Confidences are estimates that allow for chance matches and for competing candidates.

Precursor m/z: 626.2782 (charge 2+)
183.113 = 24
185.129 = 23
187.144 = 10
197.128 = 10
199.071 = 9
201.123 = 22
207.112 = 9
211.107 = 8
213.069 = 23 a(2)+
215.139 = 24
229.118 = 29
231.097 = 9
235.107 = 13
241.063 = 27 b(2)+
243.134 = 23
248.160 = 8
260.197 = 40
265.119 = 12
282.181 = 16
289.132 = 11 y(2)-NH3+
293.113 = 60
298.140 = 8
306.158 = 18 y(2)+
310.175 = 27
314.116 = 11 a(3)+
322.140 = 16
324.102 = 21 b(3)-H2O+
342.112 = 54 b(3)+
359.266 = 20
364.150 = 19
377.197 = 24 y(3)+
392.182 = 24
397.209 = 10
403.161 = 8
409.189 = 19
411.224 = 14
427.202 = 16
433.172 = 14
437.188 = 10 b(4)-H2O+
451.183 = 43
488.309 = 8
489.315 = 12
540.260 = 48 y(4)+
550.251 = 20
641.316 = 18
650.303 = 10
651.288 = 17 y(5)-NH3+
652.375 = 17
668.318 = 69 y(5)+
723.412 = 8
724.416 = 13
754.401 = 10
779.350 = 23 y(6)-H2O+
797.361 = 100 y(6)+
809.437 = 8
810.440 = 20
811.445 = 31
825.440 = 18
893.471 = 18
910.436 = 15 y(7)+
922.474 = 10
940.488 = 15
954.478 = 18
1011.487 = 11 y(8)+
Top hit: C[Pyro-carbamidomethyl]PTLEQYAMR
Match probability: 75%
Close rivals: none close
Observed mass: 1250.542 Da

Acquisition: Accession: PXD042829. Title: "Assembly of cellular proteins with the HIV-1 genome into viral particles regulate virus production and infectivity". The sample is from Homo sapiens. The peptides come from proteins digested with trypsin. The data come from Q Exactive. Fragment peaks have been charge-reduced to 1+ wherever their charge could be determined.